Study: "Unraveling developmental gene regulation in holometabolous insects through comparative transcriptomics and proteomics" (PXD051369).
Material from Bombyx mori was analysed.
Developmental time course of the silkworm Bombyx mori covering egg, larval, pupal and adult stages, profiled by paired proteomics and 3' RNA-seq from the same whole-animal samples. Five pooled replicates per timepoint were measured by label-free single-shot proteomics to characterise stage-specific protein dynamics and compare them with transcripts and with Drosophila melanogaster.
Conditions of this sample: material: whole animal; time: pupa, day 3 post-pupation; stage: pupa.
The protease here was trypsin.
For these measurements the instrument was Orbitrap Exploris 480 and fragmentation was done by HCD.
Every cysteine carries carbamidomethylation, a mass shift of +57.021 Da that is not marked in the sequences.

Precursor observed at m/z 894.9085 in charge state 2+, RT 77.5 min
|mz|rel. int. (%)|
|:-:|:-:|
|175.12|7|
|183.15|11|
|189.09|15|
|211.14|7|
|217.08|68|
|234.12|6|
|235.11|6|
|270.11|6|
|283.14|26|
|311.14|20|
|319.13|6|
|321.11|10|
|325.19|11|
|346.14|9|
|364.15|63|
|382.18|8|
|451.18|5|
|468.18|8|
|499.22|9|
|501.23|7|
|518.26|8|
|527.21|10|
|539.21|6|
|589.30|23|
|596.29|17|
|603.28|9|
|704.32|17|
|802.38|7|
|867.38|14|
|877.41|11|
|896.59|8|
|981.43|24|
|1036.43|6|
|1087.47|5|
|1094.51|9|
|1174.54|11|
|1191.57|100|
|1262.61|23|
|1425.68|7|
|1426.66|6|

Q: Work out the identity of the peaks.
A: 1191.57: y10, 217.08: b2, 364.15: b3, 283.14: int(FY-CO), 981.43: y8, 1262.61: y11, 589.30: y5, 311.14: int(FY), 596.29: y10²⁺, 704.32: y6, 189.09: a2, 867.38: y7, 1174.54: y10-NH3, 183.15: int(PL-CO), 325.19: int(PLN), 527.21: b4, 499.22: a4, 603.28: int(PLNYD), 346.14: b3-H2O, 1094.51: y9, 518.26: y4, 382.18: int(FYA), 211.14: int(PL), 1425.68: y12, 501.23: y4-NH3, 235.11: int(YA)

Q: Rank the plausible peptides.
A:
#1 SEFYAPLNYDAQNEK [high]

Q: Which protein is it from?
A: GDP-fucose protein O-fucosyltransferase 1 (pofut1, Q00P42), residues 150 to 164 (shared; other genes: 2).

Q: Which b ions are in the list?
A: b2, b3 and b4.